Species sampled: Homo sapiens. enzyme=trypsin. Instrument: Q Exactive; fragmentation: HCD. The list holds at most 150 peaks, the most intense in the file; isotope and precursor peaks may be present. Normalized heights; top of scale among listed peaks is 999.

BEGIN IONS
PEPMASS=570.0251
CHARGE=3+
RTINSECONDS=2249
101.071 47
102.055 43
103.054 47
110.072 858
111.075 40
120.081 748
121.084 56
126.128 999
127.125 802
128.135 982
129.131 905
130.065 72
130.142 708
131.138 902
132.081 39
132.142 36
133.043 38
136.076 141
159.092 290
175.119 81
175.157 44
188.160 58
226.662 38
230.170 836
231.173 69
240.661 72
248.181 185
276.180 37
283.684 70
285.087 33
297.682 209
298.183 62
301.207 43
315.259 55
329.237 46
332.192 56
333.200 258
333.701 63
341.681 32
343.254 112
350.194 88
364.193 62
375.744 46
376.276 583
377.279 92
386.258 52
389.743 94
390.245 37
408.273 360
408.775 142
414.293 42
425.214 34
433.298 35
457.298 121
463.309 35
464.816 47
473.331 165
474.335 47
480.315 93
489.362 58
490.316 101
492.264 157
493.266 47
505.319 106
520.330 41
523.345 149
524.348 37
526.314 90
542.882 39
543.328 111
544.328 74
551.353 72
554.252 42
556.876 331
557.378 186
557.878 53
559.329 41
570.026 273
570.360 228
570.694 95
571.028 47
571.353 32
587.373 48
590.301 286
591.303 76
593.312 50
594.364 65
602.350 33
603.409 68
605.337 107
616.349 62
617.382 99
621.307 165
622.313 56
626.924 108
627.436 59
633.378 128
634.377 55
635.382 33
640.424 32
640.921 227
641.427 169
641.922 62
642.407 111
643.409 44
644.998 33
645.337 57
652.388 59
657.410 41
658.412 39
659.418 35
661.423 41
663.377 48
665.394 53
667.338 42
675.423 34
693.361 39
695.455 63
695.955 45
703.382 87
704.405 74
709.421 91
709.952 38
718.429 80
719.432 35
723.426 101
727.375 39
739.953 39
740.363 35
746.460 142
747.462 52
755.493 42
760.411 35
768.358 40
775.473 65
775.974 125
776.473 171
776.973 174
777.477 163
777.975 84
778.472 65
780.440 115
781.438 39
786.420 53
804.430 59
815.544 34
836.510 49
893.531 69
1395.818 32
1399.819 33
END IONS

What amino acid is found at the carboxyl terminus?
Residue: lysine (K).

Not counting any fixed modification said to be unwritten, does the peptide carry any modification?
Yes, the peptide is modified: a TMT 6/10/11-plex tag on the N-terminus, a TMT 6/10/11-plex tag on K2 and a TMT 6/10/11-plex tag on K9.

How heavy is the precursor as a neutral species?
It comes to 1707.053 Da, via (m/z − 1.00728) × 3.

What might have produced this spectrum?
[TMT6plex]-LK[TMT6plex]DIAGEFK[TMT6plex]
Confidence in the match: 99%

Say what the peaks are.
mz,ion
102.055,imm(E)
120.081,imm(F)
121.084,imm(F) 13C
126.128,tag reporter
127.125,tag reporter
128.135,tag reporter
129.131,tag reporter
130.142,tag reporter
131.138,tag reporter
132.142,tag reporter 13C
230.170,whole tag
231.173,whole tag 13C
315.259,a_1
343.254,b_1
376.276,y_1
377.279,y_1 13C
408.273,b_3^2+
408.775,b_3^2+ 13C
464.816,b_4^2+
520.330,b_6-NH3^2+
523.345,y_2
524.348,y_2 13C
570.026,prec^3+
570.360,prec^3+ 13C
570.694,prec^3+ 13C2
571.028,prec^3+ 13C3
634.377,y_3-H2O
635.382,y_3-H2O 13C
652.388,y_3
657.410,internal K[TMT6plex]DIA
780.440,y_5
781.438,y_5 13C
815.544,b_3
893.531,y_6

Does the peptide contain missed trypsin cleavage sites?
1, namely after K2.

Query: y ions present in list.
y1, y2, y3, y5 and y6.

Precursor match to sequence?
theoretical_mz=570.0253; error=-0.3 ppm.